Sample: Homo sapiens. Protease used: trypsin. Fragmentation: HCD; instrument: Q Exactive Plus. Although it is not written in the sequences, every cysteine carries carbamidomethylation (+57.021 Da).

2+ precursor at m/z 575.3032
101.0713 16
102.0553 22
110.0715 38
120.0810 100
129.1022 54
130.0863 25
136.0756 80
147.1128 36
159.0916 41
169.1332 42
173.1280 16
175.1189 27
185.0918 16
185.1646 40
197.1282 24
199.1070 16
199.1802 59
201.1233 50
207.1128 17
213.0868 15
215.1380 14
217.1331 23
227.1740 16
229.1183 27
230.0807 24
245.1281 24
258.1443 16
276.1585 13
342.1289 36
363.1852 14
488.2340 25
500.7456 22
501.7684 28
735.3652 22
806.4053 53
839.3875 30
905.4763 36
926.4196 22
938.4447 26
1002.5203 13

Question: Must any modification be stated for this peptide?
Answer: Modifications to report: none.

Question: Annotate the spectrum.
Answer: 101.0713 (Imm-Q), 102.0553 (Imm-E), 120.0810 (Imm-F), 129.1022 (y1-H2O), 130.0863 (y1-NH3), 147.1128 (y1), 217.1331 (a2), 245.1281 (b2), 258.1443 (y2-H2O), 276.1585 (y2), 363.1852 (y3), 501.7684 (y9(2+)), 735.3652 (y6), 806.4053 (y7), 905.4763 (y8), 1002.5203 (y9)

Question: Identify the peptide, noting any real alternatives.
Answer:
1. FPVAMQISEK | 0.99

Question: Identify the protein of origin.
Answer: Clathrin heavy chain 1 (CLTC, Q00610), residues 260 to 269.

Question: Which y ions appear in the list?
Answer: y1, y2, y3, y6, y7, y8 and y9.